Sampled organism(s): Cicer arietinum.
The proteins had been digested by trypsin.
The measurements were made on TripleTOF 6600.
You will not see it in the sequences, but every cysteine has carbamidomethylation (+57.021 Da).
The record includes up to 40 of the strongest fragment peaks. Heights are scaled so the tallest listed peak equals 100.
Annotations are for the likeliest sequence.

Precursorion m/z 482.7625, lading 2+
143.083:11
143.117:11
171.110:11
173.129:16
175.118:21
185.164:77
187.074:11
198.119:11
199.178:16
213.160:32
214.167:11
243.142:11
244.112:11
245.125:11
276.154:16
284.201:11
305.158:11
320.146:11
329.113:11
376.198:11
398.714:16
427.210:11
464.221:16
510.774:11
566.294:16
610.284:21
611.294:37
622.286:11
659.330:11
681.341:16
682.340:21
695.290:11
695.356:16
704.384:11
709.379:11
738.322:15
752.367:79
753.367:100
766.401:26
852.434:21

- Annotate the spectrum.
  m/z 175.118: y1
m/z 376.198: y3
m/z 610.284: y5
m/z 681.341: y6
m/z 752.367: y7
m/z 213.160: b2
m/z 284.201: b3
m/z 245.125: y2-NH3
m/z 185.164: a2

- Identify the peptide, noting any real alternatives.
  LVAAFSNSR 0.95

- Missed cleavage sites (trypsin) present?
  None.

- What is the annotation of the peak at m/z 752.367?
  The signal at m/z 752.367 is annotated y7: the last 7 residues (AAFSNSR), charge 1+.

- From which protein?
  Uncharacterized protein LOC101491022 (LOC101491022, A0A1S2XWP0), residues 195 to 203.